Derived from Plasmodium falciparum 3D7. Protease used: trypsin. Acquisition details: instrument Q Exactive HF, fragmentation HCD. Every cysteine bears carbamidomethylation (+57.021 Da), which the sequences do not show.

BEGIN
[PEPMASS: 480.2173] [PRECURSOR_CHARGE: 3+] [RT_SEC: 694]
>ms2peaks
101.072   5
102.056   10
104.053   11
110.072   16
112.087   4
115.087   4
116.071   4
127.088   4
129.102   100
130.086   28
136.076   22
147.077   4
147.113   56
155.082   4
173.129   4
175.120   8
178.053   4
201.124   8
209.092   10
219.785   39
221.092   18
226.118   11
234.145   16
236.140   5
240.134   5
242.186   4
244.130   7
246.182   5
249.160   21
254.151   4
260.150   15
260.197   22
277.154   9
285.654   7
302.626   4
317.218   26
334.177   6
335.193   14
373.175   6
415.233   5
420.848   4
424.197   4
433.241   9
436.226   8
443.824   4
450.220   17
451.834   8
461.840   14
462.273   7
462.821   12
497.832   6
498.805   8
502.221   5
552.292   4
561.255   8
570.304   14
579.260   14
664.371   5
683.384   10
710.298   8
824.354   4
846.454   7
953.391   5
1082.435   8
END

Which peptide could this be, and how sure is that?
* IDKEENMEDTSK (almost certain)

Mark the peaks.
129.10 [y1-H2O], 147.11 [y1], 130.09 [y1-NH3], 450.22 [y4], 234.15 [y2], 579.26 [y5], 335.19 [y3], 104.05 [Imm-M], 102.06 [Imm-E], 710.30 [y6], 201.12 [a2], 1082.44 [y9], 561.26 [y5-H2O], 373.18 [int(DKE)], 953.39 [y8], 824.35 [y7]

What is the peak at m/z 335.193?
m/z 335.193 = y3; the last 3 residues (TSK), charge 1+.